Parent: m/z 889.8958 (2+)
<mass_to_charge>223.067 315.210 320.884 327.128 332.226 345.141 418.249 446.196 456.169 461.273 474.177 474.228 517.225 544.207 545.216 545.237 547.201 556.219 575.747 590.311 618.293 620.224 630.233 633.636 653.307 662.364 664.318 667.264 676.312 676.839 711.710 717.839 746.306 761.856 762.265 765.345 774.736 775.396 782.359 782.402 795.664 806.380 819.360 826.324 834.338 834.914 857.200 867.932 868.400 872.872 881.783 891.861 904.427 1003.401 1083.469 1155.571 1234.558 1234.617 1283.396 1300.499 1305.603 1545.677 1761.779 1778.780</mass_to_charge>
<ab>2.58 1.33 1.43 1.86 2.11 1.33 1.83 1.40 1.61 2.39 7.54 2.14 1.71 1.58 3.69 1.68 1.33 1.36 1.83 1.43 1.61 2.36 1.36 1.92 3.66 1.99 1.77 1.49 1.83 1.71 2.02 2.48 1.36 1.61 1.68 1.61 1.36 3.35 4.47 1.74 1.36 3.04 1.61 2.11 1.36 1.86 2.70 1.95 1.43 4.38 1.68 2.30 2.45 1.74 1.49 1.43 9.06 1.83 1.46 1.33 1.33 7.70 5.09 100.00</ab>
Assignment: SEQEAGC(+57.02)LENAEEGKK (confidence 99%)
Modified residues: carbamidomethylation on C7; Molecular formula: C70H115N21O31S; Matched intensity: 64%; Bonds covered: 9 of 15; Order taken from the database: S1-Q3, G6-C7, N10-A11, G14-K16
Peaks accounted for: prec (1778.780), y11 (1234.558), y14-NH3 (1545.677), b4 (474.177), b5 (545.216), y12^2 (653.307), y7 (775.396), y13^2 (717.839), y8 (904.427), y4 (461.273), y3 (332.226), b3-H2O (327.128), a5 (517.225), b7 (762.265), b4-H2O (456.169), y5 (590.311), b3 (345.141), b12-H2O (1300.499), y12 (1305.603)

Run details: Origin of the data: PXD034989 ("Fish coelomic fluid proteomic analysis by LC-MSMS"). Digestion: trypsin. MS used: timsTOF Pro.